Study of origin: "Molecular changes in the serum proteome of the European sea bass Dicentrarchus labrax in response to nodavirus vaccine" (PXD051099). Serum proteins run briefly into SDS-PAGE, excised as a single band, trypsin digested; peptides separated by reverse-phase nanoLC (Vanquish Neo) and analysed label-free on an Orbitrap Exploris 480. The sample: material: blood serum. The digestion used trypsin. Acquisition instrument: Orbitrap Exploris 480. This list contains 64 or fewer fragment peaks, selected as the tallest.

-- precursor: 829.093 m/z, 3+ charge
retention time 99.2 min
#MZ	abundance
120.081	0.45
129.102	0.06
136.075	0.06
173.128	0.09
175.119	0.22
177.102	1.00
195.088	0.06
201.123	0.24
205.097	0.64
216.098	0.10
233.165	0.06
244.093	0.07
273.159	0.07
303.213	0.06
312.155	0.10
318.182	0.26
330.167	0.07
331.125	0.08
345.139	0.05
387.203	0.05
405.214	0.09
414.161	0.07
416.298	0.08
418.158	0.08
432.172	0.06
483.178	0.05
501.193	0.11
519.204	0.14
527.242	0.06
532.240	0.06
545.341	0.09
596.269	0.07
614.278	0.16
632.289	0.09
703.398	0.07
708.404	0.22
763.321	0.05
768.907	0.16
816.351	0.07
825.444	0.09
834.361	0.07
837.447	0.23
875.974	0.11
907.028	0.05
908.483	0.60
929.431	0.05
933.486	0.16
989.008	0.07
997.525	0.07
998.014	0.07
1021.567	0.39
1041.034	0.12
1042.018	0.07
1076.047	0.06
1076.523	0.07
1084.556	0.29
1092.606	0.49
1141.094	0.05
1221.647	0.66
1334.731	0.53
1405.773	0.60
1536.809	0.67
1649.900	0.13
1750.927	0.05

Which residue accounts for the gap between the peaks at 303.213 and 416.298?
The residue matching the gap of 113.085 is leucine or isoleucine (L/I), residue mass 113.084.

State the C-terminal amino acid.
Residue: arginine (R).

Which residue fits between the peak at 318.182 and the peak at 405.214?
Gap: 87.032 | Match: serine (S) | Residue mass: 87.032

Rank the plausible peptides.
1. GFISSQDTIMALEALAEYELKR	near certain

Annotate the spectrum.
175.119,y1
303.213,y2
416.298,y3
545.341,y4
708.404,y5
837.447,y6
908.483,y7
1021.567,y8
1092.606,y9
1221.647,y10
1334.731,y11
1405.773,y12
1536.809,y13
768.907,y13++
1649.900,y14
825.444,y14++
1750.927,y15
875.974,y15++
933.486,y16++
997.525,y17++
1041.034,y18++
1084.556,y19++
1141.094,y20++
205.097,b2
318.182,b3
405.214,b4
989.008,y17-NH3++
387.203,b4-H2O
177.102,a2
173.128,int(IS-CO)
201.123,int(IS)
216.098,int(SQ)
244.093,int(QD)
312.155,int(DTI-H2O)
330.167,int(DTI)
331.125,int(SQD)
345.139,int(QDT)
418.158,int(SSQD)
432.172,int(SQDT)
120.081,imm(F)
136.075,imm(Y)

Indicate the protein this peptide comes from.
Complement C4B (Chido/Rodgers blood group) (LOC127366977, A0A8C4ES51), residues 1270 to 1291.

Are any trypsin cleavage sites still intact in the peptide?
1 altogether: after K21.